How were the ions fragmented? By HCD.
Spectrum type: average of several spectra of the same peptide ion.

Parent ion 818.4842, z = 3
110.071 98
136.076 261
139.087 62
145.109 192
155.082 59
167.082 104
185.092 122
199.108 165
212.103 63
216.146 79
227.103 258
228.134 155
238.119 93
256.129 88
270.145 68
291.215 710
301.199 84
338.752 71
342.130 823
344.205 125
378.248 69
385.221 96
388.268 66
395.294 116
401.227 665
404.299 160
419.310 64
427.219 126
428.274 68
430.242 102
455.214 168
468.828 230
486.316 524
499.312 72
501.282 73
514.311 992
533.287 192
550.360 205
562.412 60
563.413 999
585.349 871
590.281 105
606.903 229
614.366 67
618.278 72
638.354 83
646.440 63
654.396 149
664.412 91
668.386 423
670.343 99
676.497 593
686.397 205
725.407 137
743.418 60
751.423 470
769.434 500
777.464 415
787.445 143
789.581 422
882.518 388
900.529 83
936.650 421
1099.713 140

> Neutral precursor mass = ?
2452.431 Da, which is the difference m/z − 1.00728 multiplied by 3.

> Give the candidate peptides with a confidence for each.
[iTRAQ4plex]-AQGIATTIPEDLYFLIK[iTRAQ4plex]K[iTRAQ4plex] (firm)

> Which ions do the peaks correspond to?
immonium Y 136.076 | cleaved tag 145.109 | int. PE-CO 199.108 | b1 216.146 | int. PE 227.103 | y1 291.215 | y3++ 338.752 | int. PED 342.130 | b2 344.205 | y4++ 395.294 | b3 401.227 | int. IPED 455.214 | y5++ 468.828 | a4 486.316 | b4 514.311 | y6++ 550.360 | y2 563.413 | b5 585.349 | y7++ 606.903 | int. PEDLY 618.278 | int. FLIK[iTRAQ4plex] 646.440 | y8++ 664.412 | b6-H2O 668.386 | y3 676.497 | b6 686.397 | b7-H2O 769.434 | y10++ 777.464 | b7 787.445 | y4 789.581 | b8-H2O 882.518 | b8 900.529 | y5 936.650 | y6 1099.713

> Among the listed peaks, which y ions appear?
y1, y2, y3, y4, y5, y6, y7, y8 and y10.

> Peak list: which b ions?
b1, b2, b3, b4, b5, b6, b7 and b8.

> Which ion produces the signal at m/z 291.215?
m/z 291.215 is due to y1, that is, the last residue (K), charge 1+.